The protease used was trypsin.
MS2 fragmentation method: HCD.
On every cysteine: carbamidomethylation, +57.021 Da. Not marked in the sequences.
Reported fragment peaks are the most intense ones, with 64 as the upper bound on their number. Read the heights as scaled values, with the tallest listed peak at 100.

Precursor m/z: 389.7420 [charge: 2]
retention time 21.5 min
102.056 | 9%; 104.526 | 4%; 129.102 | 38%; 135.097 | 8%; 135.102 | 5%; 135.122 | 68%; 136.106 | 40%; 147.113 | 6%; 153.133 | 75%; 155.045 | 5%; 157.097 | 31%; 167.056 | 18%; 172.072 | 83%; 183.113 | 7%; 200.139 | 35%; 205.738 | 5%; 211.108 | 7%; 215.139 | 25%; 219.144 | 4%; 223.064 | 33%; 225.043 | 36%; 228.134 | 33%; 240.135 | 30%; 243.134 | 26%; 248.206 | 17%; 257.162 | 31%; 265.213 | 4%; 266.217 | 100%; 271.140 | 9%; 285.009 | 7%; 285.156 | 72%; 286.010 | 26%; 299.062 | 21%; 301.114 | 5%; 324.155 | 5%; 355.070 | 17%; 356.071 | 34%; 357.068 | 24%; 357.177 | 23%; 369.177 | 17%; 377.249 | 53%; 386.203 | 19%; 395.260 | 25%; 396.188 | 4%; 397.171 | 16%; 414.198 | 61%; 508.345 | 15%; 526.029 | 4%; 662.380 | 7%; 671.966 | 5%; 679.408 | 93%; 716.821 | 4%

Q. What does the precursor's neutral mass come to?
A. It comes to 777.469 Da, via (m/z − 1.00728) × 2.

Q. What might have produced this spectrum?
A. VGNIEIK(+6)
Reliability: 99%

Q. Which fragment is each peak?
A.
266.22  y2
679.41  y6
153.13  y1
285.16  internal-GNI
135.12  y1-H2O
414.20  internal-GNIE
377.25  y3-H2O
136.11  y1-NH3
129.10  a2
157.10  b2
395.26  y3
357.18  internal-NIE
248.21  y2-H2O
508.35  y4
102.06  immonium E
271.14  b3
662.38  y6-NH3

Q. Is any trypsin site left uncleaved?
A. Missed cleavages: none.

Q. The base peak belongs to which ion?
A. The peak at m/z 266.217 belongs to y2, i.e. the last 2 residues (IK), charge 1+.

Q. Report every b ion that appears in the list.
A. b2 and b3.

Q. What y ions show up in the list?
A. y1, y2, y3, y4 and y6.